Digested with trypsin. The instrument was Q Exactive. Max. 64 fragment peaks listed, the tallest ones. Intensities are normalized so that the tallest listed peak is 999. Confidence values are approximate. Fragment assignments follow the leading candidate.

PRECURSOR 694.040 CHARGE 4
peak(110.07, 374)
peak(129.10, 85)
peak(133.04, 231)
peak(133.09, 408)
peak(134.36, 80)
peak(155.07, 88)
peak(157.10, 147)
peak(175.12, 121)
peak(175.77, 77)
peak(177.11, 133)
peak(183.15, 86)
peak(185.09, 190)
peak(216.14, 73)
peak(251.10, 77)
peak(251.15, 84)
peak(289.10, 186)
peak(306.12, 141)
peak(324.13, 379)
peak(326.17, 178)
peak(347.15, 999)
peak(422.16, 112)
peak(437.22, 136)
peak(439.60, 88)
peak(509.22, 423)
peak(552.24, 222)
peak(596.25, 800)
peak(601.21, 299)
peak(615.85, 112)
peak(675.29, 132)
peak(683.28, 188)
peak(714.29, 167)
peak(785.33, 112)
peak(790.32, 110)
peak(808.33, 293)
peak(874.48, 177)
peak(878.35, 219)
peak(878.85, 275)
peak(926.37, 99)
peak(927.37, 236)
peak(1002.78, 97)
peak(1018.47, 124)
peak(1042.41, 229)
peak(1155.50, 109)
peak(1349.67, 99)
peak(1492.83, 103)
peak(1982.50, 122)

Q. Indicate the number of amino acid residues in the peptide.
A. Residue count: 24.

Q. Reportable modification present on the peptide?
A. Yes, modified as follows: carbamidomethylation on C7, carbamidomethylation on C12 and carbamidomethylation on C22.

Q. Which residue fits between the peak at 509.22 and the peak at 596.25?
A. The peaks are 87.03 apart, matching serine (S) with residue mass 87.03.

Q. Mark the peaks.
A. {"y(6)(2+)": 347.15, "y(5)": 596.25, "y(4)": 509.22, "b(3)": 324.13, "immonium H": 110.07, "y(7)": 808.33, "b(15)(2+) isotope": 878.85, "immonium C(cam)": 133.04, "b(9)": 1042.41, "b(5)": 552.24, "b(15)(2+)": 878.35, "internal PS": 185.09, "b(6)": 683.28, "internal C(+57.02)Q": 289.10, "internal DPL": 326.17, "internal PS-CO": 157.10, "b(3)-H2O": 306.12, "b(4)": 437.22, "y(6)-H2O": 675.29, "y(9)": 1018.47, "y(1)": 175.12, "b(7)(2+)": 422.16, "y(7)-H2O": 790.32, "b(10)": 1155.50, "internal HL": 251.15}

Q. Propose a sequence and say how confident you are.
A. GEHLDMC(+57.02)QALSC(+57.02)HTDPLDPSSC(+57.02)SR 99%

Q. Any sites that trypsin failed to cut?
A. Missed sites: 0.

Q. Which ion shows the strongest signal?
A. m/z 347.15 corresponds to y(6)(2+), i.e. the last 6 residues (PSSCSR), charge 2+.